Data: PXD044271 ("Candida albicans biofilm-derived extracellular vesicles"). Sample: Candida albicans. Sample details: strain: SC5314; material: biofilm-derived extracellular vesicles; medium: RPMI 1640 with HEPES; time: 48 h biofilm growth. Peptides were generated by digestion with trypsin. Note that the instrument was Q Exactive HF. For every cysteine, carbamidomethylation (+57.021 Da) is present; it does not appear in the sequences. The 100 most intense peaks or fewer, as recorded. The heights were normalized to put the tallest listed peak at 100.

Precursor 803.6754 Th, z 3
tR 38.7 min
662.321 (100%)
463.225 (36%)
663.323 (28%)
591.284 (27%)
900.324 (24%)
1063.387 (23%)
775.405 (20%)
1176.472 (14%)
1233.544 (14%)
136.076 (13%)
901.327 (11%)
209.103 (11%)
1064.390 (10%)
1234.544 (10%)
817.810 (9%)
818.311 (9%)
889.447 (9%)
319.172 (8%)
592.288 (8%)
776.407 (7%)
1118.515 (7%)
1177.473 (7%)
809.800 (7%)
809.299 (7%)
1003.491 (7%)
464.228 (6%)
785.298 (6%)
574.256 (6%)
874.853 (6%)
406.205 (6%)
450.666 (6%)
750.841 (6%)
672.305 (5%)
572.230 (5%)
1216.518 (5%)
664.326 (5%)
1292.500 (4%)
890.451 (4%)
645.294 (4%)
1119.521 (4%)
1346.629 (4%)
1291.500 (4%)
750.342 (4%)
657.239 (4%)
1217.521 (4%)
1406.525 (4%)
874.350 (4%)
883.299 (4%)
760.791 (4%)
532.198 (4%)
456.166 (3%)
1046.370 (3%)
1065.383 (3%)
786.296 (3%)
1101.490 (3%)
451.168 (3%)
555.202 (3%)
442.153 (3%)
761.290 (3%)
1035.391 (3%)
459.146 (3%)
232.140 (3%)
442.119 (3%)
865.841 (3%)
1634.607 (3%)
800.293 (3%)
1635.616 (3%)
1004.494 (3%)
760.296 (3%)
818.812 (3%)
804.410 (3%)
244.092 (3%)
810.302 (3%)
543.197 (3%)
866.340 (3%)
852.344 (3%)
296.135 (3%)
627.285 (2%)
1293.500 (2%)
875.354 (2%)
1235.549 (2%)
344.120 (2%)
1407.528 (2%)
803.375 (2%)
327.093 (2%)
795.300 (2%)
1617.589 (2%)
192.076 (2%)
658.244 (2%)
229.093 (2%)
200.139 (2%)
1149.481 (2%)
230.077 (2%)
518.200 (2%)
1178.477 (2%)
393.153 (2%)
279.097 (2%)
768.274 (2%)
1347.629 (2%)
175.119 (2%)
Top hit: AHSCSNQDYLDDNNIAQGSSGR, probability 0.99
Elemental formula: C94H145N33O40S
Calculated mass: 2408.0047 Da
Intensity explained: 91%
Bonds covered: 20 of 21
Protein's organism: Candida albicans
Neutral mass: 2408.004 Da
Peak assignments:
662.321  y7
463.225  y5
663.323  y7 13C
591.284  y6
900.324  b8
1063.387  b9
775.405  y8
1176.472  b10
1233.544  y12
136.076  Y immonium
901.327  b8 13C
209.103  b2
1064.390  b9 13C
1234.544  y12 13C
817.810  b14++
818.311  b14++ 13C
889.447  y9
319.172  y3
592.288  y6 13C
776.407  y8 13C
1118.515  y11
1177.473  b10 13C
809.800  b14-NH3++ 13C
809.299  b14-NH3++
1003.491  y10
464.228  y5 13C
785.298  b7
574.256  y6-NH3
874.853  b15++ 13C
406.205  y4
450.666  b8++
1216.518  y12-NH3
664.326  y7 13C2
1292.500  b11 13C
890.451  y9 13C
645.294  y7-NH3
1119.521  y11 13C
1346.629  y13
1291.500  b11
657.239  b6
1217.521  y12-NH3 13C
1406.525  b12
874.350  b15++
883.299  b8-NH3
760.791  b13++
532.198  b9++
456.166  b4
1046.370  b9-NH3
786.296  b7 13C
1101.490  y11-NH3
451.168  b8++ 13C
442.153  b8-NH3++
761.290  b13++ 13C
1035.391  a9
459.146  int DDNN
232.140  y2
865.841  b15-NH3++
1634.607  b14
1635.616  b14 13C
1004.494  y10 13C
818.812  b14++ 13C2
244.092  int QD
810.302  b14-NH3++ 13C2
543.197  b5
866.340  b15-NH3++ 13C
296.135  b3
1293.500  b11 13C2
875.354  b15++ 13C2
1235.549  y12 13C2
344.120  int DNN
1407.528  b12 13C
1617.589  b14-NH3
658.244  b6 13C
229.093  int NN
230.077  int DN
1178.477  b10 13C2
393.153  b7++
279.097  int DY
768.274  b7-NH3
1347.629  y13 13C
175.119  y1